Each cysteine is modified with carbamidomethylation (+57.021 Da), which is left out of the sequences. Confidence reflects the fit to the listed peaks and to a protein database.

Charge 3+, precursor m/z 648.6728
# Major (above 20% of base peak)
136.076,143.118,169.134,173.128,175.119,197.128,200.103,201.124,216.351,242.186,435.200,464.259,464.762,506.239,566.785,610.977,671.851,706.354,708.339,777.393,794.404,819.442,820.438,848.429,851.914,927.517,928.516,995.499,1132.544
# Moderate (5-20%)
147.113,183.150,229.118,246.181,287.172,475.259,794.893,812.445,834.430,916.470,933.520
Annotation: 173.128: SL-CO internal; 175.119: y1; 201.124: SL internal; 242.186: b2; 475.259: b9(2+); 566.785: y10(2+); 610.977: y17(3+); 671.851: y12(2+); 706.354: y6; 777.393: y7; 794.404: y15(2+); 812.445: b8; 848.429: y8; 851.914: y16(2+); 995.499: y9
Candidate peptides:
1. LKDGSTPLHFAAAMESLR	0.99
Mods: none | Calculated monoisotopic mass: 1942.9935 Da | Precursor mass error: +1.6 ppm | Share of listed intensity explained: 45% | Observed mass: 1942.997 Da | Residues whose order the peaks leave open: G4-T6, P7-L8, A13-L17
Probably mixed in: GAAYLLSLACQK (2+), giving 147.113: y1; 200.103: b3; 435.200: y3; 506.239: y4; 819.442: y7

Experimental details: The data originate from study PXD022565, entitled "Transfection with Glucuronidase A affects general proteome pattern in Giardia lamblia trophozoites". This one is from Giardia duodenalis assemblage B. The sample: strain: WBC6; material: trophozoites; genotype: wild type (untransfected); medium: modified TYI-S-33. Proteolytic enzyme: trypsin. Setup: Q Exactive HF, HCD.